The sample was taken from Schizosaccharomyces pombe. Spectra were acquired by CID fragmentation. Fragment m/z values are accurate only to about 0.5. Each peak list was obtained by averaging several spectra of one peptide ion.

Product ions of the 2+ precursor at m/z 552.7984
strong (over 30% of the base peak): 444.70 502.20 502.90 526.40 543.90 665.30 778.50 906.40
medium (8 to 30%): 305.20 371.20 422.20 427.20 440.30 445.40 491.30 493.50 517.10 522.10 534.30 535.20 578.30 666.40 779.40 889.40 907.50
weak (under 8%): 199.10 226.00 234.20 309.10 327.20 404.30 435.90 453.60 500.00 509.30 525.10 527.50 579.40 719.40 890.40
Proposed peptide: TPQLSSSVASK
Estimated probability: 99%
Modified residues: none; Theoretical neutral mass: 1103.5823 Da; Explained intensity: 61%
Assignments:
mz,ion
199.10,b2
234.20,y2
305.20,y3
309.10,b3-H2O
327.20,b3
404.30,y4
422.20,b4-H2O
440.30,b4
491.30,y5
493.50,y10-H2O++
502.20,y10++
509.30,b5-H2O
543.90,precursor-H2O++
578.30,y6
579.40,y6 iso1
665.30,y7
666.40,y7 iso1
778.50,y8
779.40,y8 iso1
889.40,y9-NH3
890.40,y9-NH3 iso1
906.40,y9
907.50,y9 iso1